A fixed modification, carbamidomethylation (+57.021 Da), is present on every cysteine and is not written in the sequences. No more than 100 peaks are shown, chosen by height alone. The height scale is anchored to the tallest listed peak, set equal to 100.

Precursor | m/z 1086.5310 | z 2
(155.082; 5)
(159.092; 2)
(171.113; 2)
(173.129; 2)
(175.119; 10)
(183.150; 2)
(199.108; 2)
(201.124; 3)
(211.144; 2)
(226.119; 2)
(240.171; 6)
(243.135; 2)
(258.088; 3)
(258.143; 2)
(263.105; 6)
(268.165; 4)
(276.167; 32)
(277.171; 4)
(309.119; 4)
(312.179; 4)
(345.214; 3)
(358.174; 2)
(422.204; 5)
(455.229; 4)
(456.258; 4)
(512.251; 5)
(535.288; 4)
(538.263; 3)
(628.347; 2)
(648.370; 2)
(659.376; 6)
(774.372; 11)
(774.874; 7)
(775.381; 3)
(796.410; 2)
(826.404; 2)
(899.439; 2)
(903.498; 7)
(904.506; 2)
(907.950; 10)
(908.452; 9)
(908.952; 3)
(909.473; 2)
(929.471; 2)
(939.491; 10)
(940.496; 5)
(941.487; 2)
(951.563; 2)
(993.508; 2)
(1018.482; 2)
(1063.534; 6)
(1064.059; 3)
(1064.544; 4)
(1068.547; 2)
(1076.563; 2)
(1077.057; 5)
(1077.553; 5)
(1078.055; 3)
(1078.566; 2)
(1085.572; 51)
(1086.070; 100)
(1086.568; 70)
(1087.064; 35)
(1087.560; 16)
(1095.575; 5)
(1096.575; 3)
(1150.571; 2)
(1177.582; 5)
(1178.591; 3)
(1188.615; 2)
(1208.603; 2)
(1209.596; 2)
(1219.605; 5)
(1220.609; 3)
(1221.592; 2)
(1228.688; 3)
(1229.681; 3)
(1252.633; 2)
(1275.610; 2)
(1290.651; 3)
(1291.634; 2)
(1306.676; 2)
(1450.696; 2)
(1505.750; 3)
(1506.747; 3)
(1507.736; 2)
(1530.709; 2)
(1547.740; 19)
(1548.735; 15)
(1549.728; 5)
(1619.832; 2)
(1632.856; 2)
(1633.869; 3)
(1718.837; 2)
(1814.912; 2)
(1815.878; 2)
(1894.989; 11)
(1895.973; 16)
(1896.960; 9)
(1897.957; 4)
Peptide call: [Gln->pyro-Glu]-QFVPGLPCLNCPFPHIHR (confidence 99%)
Mods: cyclisation to pyroglutamate on the N-terminus | Elemental formula: C100H146N28O23S2 | Calculated monoisotopic mass: 2171.0557 Da | Mass error: -3.8 ppm | Bond coverage: 12 of 17 | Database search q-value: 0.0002 | Order taken from the database: Q1-V3, P12-F13, P14-I16
Matched peaks:
175.119 → y1
268.165 → internal-PGL
312.179 → y2
358.174 → b3
455.229 → b4
512.251 → b5
659.376 → y5
774.372 → y12++
774.874 → y12++ 13C
775.381 → y12++ 13C2
899.439 → y15-NH3++
903.498 → y7
904.506 → y7 13C
907.950 → y15++
908.452 → y15++ 13C
908.952 → y15++ 13C2
1063.534 → y8
1064.544 → y8 13C
1177.582 → y9
1178.591 → y9 13C
1290.651 → y10
1450.696 → y11
1530.709 → y12-NH3
1547.740 → y12
1548.735 → y12 13C
1549.728 → y12 13C2
1814.912 → y15

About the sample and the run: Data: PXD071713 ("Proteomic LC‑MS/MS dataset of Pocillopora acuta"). Species: Pocillopora acuta. Sample details: material: whole larvae (pool of 10); time: stage 4 settler. enzyme=trypsin. Mass spectrometer: Q Exactive HF. Fragmentation method: HCD.